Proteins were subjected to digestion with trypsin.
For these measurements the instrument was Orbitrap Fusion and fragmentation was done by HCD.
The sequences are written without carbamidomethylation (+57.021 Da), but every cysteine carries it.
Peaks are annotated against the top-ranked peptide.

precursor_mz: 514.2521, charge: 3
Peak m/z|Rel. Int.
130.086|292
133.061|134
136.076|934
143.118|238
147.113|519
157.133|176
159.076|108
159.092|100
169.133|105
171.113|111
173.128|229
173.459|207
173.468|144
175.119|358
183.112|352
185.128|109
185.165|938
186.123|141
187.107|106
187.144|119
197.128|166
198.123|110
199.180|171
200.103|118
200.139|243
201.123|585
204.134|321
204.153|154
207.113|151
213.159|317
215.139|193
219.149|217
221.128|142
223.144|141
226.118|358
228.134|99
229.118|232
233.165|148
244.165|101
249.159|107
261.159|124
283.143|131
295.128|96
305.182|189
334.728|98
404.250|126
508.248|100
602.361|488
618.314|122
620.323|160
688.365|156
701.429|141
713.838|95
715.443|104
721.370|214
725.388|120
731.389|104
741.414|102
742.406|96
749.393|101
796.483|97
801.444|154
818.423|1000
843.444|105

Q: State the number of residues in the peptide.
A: A total of 13 residues.

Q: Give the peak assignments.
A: 147.113 y1, 204.134 y2, 305.182 y3, 404.250 y4, 620.323 y6, 721.370 y7, 226.118 b2, 130.086 y1-NH3, 186.123 y2-H2O, 187.107 y2-NH3, 713.838 y12-NH3 2+, 198.123 a2, 508.248 precursor-H2O 3+, 136.076 imm. Y

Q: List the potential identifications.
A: PQFYFHTTDVTGK (99%)

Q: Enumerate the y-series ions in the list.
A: y1, y2, y3, y4, y6 and y7.